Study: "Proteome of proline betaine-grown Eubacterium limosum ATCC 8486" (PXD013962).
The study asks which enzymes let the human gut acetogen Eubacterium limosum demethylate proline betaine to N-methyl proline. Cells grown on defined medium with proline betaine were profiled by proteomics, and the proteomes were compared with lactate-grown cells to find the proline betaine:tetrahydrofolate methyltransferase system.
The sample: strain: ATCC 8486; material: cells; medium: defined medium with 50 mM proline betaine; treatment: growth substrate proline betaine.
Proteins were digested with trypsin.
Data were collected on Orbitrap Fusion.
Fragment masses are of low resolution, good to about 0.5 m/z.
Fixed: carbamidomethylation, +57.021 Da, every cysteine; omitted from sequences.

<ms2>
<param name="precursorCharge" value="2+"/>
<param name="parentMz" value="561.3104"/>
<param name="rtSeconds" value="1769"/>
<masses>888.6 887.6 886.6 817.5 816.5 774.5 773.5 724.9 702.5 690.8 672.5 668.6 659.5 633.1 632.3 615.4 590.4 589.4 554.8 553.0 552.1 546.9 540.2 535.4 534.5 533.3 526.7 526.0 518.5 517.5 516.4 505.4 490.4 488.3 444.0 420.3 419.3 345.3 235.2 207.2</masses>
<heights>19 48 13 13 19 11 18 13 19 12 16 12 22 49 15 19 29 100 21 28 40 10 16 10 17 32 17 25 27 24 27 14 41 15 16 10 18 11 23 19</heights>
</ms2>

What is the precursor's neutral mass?
A neutral mass of 1120.606 Da follows from (m/z − 1.00728) × 2.

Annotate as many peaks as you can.
419.3 -> y(3) +MIR | 490.4 -> y(4) +A | 589.4 -> y(5) +V | 702.5 -> y(6) +I | 887.6 -> y(8) +AN | 235.2 -> b(2) +YA | 533.3 -> b(5) +ANI | 632.3 -> b(6) +V | 516.4 -> b(5)-NH3 | 615.4 -> b(6)-NH3 | 207.2 -> a(2) | 816.5 -> y(7) or b(8)-H2O | 552.1 -> precursor-H2O++ | 590.4 -> y(5) iso1 | 888.6 -> y(8) iso1

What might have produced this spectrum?
YAANIVAMIR
ID confidence: 99%
Also possible: none found

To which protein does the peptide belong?
Phosphomannomutase/phosphoglucomutase (B2M23_00885, A0AAC9QRH4), residues 168 to 177 (other genes whose proteins hold it: 1).

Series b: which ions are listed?
b2, b5 and b6.

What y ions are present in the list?
y3, y4, y5, y6 and y8.